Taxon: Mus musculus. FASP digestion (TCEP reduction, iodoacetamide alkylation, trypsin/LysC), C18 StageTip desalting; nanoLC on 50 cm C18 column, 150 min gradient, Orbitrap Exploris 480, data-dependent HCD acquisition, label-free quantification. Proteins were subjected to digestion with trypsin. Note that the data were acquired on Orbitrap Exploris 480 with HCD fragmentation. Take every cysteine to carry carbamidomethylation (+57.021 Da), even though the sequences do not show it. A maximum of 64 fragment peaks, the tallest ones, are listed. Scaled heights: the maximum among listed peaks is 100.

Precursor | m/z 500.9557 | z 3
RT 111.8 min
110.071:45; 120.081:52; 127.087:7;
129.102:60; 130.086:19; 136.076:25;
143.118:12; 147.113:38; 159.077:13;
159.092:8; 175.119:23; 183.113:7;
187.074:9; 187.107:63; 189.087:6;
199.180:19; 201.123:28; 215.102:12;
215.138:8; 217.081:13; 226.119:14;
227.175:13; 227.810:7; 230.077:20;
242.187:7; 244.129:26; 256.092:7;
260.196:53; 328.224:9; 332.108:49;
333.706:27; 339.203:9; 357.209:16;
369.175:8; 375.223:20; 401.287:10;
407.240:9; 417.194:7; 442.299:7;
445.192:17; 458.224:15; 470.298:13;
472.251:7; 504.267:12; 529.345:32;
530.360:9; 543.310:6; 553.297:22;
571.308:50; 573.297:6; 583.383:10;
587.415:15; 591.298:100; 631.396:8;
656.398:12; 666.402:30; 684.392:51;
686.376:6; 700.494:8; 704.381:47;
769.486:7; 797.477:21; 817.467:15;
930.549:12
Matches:
#1 DVDKILLISEDLK: 99%
PTMs: none
Chemical formula: C67H117N15O23
Calculated monoisotopic mass: 1499.8447 Da
Precursor mass error: +0.4 ppm
Intensity explained: 65%
Cleavages seen: 10 of 12
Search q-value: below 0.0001
From protein: Peptidyl-prolyl cis-trans isomerase D (Ppid, Q9CR16)
Organism: Mus musculus
Order not shown by the fragments: D1-V2, D3-K4
Peak labels:
110.071:45 (?); 120.081:52 (?); 127.087:7 (?);
129.102:60 (y1-H2O); 130.086:19 (y1-NH3); 136.076:25 (?);
143.118:12 (?); 147.113:38 (y1); 159.077:13 (?);
159.092:8 (?); 175.119:23 (?); 183.113:7 (int. IS-H2O);
187.074:9 (?); 187.107:63 (a2); 189.087:6 (int. SE-CO);
199.180:19 (int. IL-CO); 201.123:28 (int. IS); 215.102:12 (b2);
215.138:8 (?); 217.081:13 (int. SE); 226.119:14 (?);
227.175:13 (int. IL); 227.810:7 (?); 230.077:20 (?);
242.187:7 (y2-H2O); 244.129:26 (int. DK); 256.092:7 (?);
260.196:53 (y2); 328.224:9 (?); 332.108:49 (int. SED);
333.706:27 (?); 339.203:9 (?); 357.209:16 (y3-H2O);
369.175:8 (?); 375.223:20 (y3); 401.287:10 (?);
407.240:9 (?); 417.194:7 (?); 442.299:7 (?);
445.192:17 (int. ISED); 458.224:15 (b4); 470.298:13 (int. DKIL);
472.251:7 (?); 504.267:12 (y4); 529.345:32 (?);
530.360:9 (?); 543.310:6 (a5); 553.297:22 (b5-H2O);
571.308:50 (b5); 573.297:6 (?); 583.383:10 (?);
587.415:15 (?); 591.298:100 (y5); 631.396:8 (?);
656.398:12 (a6); 666.402:30 (?); 684.392:51 (b6);
686.376:6 (y6-H2O); 700.494:8 (?); 704.381:47 (y6);
769.486:7 (a7); 797.477:21 (b7); 817.467:15 (y7);
930.549:12 (y8)